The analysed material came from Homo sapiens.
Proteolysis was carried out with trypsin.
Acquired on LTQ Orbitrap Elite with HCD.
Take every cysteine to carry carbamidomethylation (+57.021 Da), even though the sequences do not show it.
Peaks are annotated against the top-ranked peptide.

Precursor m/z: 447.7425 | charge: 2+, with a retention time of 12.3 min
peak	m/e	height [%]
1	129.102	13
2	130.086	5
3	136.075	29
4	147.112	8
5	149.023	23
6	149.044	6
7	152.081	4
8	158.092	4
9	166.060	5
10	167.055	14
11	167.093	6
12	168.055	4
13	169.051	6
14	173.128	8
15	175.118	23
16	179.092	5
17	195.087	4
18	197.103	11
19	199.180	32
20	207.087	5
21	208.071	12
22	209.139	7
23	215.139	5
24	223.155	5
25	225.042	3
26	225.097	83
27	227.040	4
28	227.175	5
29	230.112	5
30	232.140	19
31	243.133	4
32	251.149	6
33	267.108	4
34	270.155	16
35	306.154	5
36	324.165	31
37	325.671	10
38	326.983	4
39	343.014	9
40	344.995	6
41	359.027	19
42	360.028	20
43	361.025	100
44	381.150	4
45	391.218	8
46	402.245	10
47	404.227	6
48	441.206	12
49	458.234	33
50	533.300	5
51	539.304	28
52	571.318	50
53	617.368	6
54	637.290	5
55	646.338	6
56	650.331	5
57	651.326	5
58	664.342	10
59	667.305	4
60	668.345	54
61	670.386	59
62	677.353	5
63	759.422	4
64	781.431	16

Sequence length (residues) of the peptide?
8 residues long.

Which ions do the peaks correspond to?
mz,ion
175.118,y1
232.140,y2
458.234,y4
571.318,y5
670.386,y6
404.227,y7^2+
225.097,b2
324.165,b3
158.092,y1-17
441.206,y4-17
207.087,b2-18
306.154,b3-18
197.103,a2

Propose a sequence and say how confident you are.
SHVLPEGR
Probability correct: 0.99